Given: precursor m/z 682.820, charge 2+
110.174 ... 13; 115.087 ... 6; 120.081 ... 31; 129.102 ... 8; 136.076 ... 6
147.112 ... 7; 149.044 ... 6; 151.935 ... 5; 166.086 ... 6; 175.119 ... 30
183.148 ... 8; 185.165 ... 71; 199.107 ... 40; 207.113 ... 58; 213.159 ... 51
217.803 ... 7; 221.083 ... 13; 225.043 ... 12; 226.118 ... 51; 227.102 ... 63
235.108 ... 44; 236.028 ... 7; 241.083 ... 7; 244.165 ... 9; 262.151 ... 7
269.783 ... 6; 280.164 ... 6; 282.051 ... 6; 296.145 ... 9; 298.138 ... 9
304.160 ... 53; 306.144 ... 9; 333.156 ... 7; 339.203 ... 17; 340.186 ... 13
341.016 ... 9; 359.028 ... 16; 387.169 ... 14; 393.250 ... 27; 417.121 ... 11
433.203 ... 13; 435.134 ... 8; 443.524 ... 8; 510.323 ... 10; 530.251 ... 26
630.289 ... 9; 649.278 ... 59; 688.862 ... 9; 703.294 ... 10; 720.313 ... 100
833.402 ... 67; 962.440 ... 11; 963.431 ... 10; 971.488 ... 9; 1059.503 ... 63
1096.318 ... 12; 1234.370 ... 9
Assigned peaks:
* 175.119 = y1
* 304.160 = y2
* 433.203 = y3
* 649.278 = y5
* 720.313 = y6
* 833.402 = y7
* 962.440 = y8
* 1059.503 = y9
* 530.251 = y9(2+)
* 235.108 = b2
* 306.144 = b3
* 703.294 = y6-NH3
* 207.113 = a2
* 199.107 = int. PE-CO
* 227.102 = int. PE
* 298.138 = int. APE
* 340.186 = int. PEI
* 120.081 = Imm-F
Assignment: SFAPEIASEEER
How sure: 99%
PTMs: none; Chemical formula: C58H89N15O23; Calculated mass: 1363.6256 Da; Intensity explained: 58%; Bonds covered: 9 of 11; Source protein: Ribosyldihydronicotinamide dehydrogenase [quinone] (NQO2, P16083); Location: 190-201; Precursor neutral mass: 1363.625 Da; Order not fixed by the main ion series: S1-F2, S8-E9

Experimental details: Source species: Homo sapiens. Acquired with HCD fragmentation.